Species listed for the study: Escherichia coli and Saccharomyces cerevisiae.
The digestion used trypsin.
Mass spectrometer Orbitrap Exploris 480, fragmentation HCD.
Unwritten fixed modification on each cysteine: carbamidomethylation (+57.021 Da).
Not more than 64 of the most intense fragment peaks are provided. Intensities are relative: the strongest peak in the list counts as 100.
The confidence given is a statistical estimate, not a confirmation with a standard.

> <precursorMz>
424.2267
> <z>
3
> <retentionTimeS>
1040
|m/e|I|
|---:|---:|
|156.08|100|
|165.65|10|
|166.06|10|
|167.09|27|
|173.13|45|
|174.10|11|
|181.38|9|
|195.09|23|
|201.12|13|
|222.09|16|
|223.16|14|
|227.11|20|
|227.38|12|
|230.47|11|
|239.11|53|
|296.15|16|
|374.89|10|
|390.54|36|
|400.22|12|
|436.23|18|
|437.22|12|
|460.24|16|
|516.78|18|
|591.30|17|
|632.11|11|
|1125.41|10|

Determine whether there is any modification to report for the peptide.
No, none.

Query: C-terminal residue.
Histidine, i.e. H.

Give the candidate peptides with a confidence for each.
THLSQLHQVAH
Reliability: almost certain, 99%
Alternative assignments: n/a

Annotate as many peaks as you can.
[(156.08, "y1"), (227.11, "y2"), (591.30, "y5"), (296.15, "y5++"), (460.24, "y8++"), (516.78, "y9++"), (390.54, "y10+++"), (239.11, "b2"), (436.23, "y4-H2O"), (437.22, "y4-NH3"), (400.22, "b7-H2O++"), (173.13, "internal LS-CO"), (201.12, "internal LS")]